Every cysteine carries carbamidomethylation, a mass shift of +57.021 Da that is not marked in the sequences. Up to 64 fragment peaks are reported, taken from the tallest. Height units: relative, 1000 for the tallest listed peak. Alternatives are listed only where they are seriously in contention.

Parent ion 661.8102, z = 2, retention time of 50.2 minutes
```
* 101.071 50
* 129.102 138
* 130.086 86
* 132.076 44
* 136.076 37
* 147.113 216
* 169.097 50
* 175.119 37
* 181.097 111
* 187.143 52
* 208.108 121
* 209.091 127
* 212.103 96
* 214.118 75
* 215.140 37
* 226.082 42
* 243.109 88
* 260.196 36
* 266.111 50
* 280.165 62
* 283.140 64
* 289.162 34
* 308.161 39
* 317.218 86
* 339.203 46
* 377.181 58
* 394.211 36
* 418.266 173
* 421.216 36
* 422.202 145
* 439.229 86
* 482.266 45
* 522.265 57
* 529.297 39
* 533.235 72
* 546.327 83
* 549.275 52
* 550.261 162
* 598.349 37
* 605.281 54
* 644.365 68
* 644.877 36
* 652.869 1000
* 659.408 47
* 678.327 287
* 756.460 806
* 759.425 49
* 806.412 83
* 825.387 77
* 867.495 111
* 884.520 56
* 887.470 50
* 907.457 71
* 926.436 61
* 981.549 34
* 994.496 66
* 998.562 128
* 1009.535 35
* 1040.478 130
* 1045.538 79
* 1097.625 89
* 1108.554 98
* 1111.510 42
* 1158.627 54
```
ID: NPANTFPYENR
Estimated confidence: strong
Competing matches: -
Mods: none
Mass error: +0.6 ppm
Explained intensity: 10%
Backbone bonds with an ion: 6 of 10
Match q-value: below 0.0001
Measured neutral mass: 1321.606 Da
Stretches of unproven order: N1-P2, F6-E9
Assigned peaks: {"136.076": "immonium Y", "175.119": "y1", "212.103": "b2", "266.111": "b3-NH3", "283.140": "b3", "289.162": "y2", "825.387": "y6", "926.436": "y7", "1040.478": "y8", "1111.510": "y9"}
Looks chimeric with: QPVNQPLQTGLK, charge 2, m/z 661.87; its peaks: y1 147.113, y2 260.196, y3 317.218, y4 418.266, b4 439.229, y5 546.327, y6 659.408, y7 756.460, y8 884.520, y9 998.562, y10 1097.625

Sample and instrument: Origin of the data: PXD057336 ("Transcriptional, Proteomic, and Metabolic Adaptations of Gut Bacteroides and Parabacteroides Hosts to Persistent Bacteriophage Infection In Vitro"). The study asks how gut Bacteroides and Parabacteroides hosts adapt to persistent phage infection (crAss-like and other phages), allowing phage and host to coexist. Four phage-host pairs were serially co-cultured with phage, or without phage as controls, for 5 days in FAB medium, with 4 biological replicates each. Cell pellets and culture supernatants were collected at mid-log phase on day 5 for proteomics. Peptides were generated by digestion with trypsin. The instrument in this experiment was Orbitrap Exploris 480; ions were fragmented by HCD.